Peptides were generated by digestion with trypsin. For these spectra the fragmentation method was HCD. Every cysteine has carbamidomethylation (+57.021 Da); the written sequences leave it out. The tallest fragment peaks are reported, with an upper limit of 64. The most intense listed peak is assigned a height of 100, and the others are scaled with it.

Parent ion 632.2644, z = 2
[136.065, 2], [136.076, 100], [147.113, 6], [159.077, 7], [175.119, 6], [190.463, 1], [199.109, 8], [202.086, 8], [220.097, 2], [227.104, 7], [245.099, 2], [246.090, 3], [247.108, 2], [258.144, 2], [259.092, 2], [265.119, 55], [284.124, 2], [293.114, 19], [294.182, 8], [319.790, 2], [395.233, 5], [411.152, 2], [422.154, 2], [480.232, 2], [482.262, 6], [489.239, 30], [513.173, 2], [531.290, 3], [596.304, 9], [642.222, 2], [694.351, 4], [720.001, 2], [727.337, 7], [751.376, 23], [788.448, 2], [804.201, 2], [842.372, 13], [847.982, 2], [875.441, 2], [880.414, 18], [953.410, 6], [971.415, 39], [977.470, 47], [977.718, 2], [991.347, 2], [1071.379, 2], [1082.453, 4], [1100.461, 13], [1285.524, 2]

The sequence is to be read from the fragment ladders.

A neutral mass of 1262.514 Da follows from the precursor at m/z 632.2644 with charge 2+.

y series, reading in from the C-terminus, initial value water plus a proton (19.018):
y1 147.113: +128.095 = K
y2 294.182: +147.069 = F
y3 395.233: +101.051 = T
y4 482.262: +87.029 = S
y5 596.304: +114.042 = N
y7 842.372: +246.068 = a gap consistent with D + M
y8 971.415: +129.043 = E
y9 1100.461: +129.046 = E
From the end of the y ladder to the whole peptide (MH+): 163.06 = Y

With a proton (1.007) as the starting point, the b ladder from the N-terminus reads:
b2 293.114: +292.107 = a gap consistent with E + Y
b3 422.154: +129.040 = E

Putting the steps together: YEE{246.068}NSTFK. This is not a full sequence.

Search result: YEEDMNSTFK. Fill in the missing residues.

The gap of 246.068 is DM, calculated 246.067.
Peptide mass: 1262.513 Da (calculated).

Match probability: 99%
Ions assigned: 147.113 -> y1 +K; 294.182 -> y2 +F; 395.233 -> y3 +T; 482.262 -> y4 +S; 596.304 -> y5 +N; 842.372 -> y7 +DM; 971.415 -> y8 +E; 1100.461 -> y9 +E; 293.114 -> b2 +YE; 422.154 -> b3 +E; 953.410 -> y8-H2O; 1082.453 -> y9-H2O; 265.119 -> a2; 246.090 -> internal MN; 259.092 -> internal EE; 136.076 -> Imm-Y